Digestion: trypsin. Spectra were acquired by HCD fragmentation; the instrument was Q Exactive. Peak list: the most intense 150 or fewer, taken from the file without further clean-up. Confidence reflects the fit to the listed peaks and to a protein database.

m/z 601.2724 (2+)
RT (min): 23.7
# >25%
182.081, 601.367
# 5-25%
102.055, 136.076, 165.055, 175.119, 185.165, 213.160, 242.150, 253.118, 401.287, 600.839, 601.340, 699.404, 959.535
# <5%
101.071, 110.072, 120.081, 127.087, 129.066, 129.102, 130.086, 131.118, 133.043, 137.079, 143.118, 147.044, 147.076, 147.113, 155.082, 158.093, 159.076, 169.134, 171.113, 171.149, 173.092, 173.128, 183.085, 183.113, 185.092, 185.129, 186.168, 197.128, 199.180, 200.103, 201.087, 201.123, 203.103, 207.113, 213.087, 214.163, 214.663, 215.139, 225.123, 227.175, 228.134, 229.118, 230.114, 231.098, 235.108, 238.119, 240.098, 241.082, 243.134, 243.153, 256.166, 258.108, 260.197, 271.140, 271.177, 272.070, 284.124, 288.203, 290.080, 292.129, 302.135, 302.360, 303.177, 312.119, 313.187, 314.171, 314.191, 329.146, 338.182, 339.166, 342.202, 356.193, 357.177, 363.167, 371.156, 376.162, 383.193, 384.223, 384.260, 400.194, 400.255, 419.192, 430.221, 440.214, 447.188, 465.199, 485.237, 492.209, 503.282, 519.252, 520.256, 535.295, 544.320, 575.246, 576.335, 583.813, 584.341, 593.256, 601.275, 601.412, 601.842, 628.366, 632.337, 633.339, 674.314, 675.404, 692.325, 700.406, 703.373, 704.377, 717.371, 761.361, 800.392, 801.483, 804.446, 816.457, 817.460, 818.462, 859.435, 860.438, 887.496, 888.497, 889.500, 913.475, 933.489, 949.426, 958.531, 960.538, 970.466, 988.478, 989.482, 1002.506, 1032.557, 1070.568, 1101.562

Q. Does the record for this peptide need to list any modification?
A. The answer is no.

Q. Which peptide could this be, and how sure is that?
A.
1) ETAYQVQEAY, 99%

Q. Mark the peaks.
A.
  101.071 Imm-Q
  102.055 a1
  136.076 Imm-Y
  137.079 Imm-Y+i
  182.081 y1
  183.085 y1+i
  203.103 a2
  213.087 b2-H2O
  231.098 b2
  235.108 y2-H2O
  253.118 y2
  284.124 b3-H2O
  302.135 b3
  329.146 int QEA
  339.166 int VQE-H2O
  356.193 int QVQ
  357.177 int VQE
  363.167 int AYQ
  447.188 b4-H2O
  465.199 b4
  485.237 int QVQE
  492.209 y4-H2O
  519.252 int YQVQ
  520.256 int YQVQ+i
  575.246 b5-H2O
  593.256 b5
  601.275 parent²⁺
  674.314 b6-H2O
  692.325 b6
  949.426 b8

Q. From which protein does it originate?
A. Agglutination protein (C3928_04805, A0A2S6F1N7), residues 317 to 326; the same sequence is also encoded elsewhere (other genes: 5).

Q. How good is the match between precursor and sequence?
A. From the calculated m/z, 601.2722, an error of +0.3 ppm follows.

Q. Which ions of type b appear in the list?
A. b2, b3, b4, b5, b6 and b8.